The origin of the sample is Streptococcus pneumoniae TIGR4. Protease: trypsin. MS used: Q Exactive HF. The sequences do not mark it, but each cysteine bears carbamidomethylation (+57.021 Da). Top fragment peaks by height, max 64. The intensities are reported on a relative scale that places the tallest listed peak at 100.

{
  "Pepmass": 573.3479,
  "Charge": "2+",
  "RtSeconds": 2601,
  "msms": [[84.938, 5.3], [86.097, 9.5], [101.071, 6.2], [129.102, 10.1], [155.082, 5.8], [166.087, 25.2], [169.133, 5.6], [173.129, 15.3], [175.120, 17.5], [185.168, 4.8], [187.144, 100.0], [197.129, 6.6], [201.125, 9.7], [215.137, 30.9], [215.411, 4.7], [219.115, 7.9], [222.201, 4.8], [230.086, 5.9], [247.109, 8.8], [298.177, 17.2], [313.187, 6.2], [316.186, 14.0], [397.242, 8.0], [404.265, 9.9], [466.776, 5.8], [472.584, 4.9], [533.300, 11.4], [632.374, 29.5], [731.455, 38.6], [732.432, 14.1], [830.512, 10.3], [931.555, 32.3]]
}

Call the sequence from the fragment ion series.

The precursor, m/z 573.3479 with charge state 2+, has neutral mass 1144.681 Da.

y fragments, read from the C-terminus, starting with one water and one proton (19.018):
y1 175.120: +156.102 = R
y3 404.265: +229.145 = perhaps K + T (order unknown)
y4 533.300: +129.035 = E
y5 632.374: +99.074 = V
y6 731.455: +99.081 = V
y7 830.512: +99.057 = V
y8 931.555: +101.043 = T
Intact peptide (MH+) less the final y ion: 214.13 = perhaps L/I + T (order unknown)

Reading the b ions from the N-terminus, with a proton (1.007) as the start:
b2 215.137: +214.130 = perhaps L/I + T (order unknown)
b3 316.186: +101.049 = T

Reading, N- to C-terminus: [214.130]TVVVE[229.145]R (unresolved stretches are given as masses).

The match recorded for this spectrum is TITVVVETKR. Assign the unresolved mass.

- TI: calculated 214.132, observed 214.130
- TK: calculated 229.143, observed 229.145
Peptide mass: 1144.682 Da (calculated).

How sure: 0.99
Identified fragments:
ion	m/z
a2	187.144
y6	731.455
y8	931.555
b2	215.137
y5	632.374
y1	175.120
b3-H2O	298.177
int TV-CO	173.129
b3	316.186
y4	533.300
y7	830.512
y3	404.265
int TV	201.125
Imm-L/I	86.097
b4-H2O	397.242
b2-H2O	197.129